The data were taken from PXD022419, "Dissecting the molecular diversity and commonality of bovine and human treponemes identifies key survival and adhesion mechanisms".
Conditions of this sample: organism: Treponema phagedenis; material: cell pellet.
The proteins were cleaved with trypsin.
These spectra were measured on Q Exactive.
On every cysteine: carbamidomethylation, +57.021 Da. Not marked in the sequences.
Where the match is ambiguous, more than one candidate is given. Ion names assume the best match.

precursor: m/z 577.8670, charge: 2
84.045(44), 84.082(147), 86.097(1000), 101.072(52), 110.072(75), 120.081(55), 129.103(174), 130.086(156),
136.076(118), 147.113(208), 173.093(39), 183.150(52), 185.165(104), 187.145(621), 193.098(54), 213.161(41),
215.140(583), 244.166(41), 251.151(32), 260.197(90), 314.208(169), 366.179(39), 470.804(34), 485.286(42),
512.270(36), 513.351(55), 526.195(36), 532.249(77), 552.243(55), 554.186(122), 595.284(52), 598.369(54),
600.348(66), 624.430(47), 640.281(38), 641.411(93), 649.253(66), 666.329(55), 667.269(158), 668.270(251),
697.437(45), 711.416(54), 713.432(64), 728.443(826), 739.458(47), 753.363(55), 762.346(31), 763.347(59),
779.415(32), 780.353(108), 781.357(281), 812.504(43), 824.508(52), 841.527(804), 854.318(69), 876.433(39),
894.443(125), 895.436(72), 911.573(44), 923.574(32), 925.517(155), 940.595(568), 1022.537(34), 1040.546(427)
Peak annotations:
| m/z | ion |
|---|---|
| 84.045 | imm Q-NH3 |
| 84.082 | imm K-NH3 |
| 86.097 | imm L/I |
| 101.072 | imm Q |
| 129.103 | y1-H2O |
| 130.086 | y1-NH3 |
| 147.113 | y1 |
| 185.165 | LV-CO internal |
| 187.145 | a2 |
| 213.161 | LV internal |
| 215.140 | b2 |
| 244.166 | y2 |
| 314.208 | b3 |
| 470.804 | y8^2 |
| 485.286 | SQLR internal |
| 513.351 | y4 |
| 641.411 | y5 |
| 711.416 | y6-NH3 |
| 728.443 | y6 |
| 824.508 | y7-NH3 |
| 841.527 | y7 |
| 911.573 | b8 |
| 923.574 | y8-NH3 |
| 940.595 | y8 |
Best match: TLVISQLRPK
Estimated confidence: confident
Next best: none close
Molecular formula: C52H95N15O14
Calculated monoisotopic mass: 1153.7183 Da
Error: +1.0 ppm
Intensity explained: 64%
Backbone bonds with an ion: 7 of 9
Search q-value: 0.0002
Protein match: Flagellar motor switch protein FliG (FUT82_13045, A0A0B7GRG0)
Position in protein: 149-158
Order not shown by the fragments: T1-L2, L7-R8